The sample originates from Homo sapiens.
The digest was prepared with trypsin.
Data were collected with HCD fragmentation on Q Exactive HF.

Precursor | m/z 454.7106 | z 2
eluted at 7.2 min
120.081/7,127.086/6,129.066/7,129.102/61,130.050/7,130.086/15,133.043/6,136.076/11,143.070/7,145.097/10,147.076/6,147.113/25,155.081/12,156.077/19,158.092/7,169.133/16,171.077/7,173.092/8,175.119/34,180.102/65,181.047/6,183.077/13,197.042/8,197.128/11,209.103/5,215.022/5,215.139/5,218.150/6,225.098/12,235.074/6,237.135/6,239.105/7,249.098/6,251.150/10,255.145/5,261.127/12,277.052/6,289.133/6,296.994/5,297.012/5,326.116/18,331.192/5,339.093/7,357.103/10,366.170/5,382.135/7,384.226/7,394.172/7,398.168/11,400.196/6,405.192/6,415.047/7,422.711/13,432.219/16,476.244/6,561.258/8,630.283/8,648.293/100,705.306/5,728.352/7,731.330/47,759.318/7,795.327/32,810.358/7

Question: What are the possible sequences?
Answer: IM[Oxidation]SEQER
Match confidence: 99%
Lower-ranked matches: none close

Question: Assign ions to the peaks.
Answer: {"y5": 648.293, "y6-64": 731.330, "y1": 175.119, "y6": 795.327, "y3": 432.219, "precursor-64^2": 422.711, "b2": 261.127, "y6^2": 398.168, "b2-64": 197.128, "y5-18": 630.283, "y4": 561.258, "y1-17": 158.092, "y6-64^2": 366.170}

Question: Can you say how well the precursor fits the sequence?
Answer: Calculation gives m/z 454.7107, hence an error of -0.3 ppm.

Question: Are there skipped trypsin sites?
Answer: None.

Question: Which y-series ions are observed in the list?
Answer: y1, y3, y4, y5 and y6.

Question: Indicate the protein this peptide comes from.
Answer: CCR4-NOT transcription complex subunit 6-like (CNOT6L, Q96LI5), residues 271 to 277.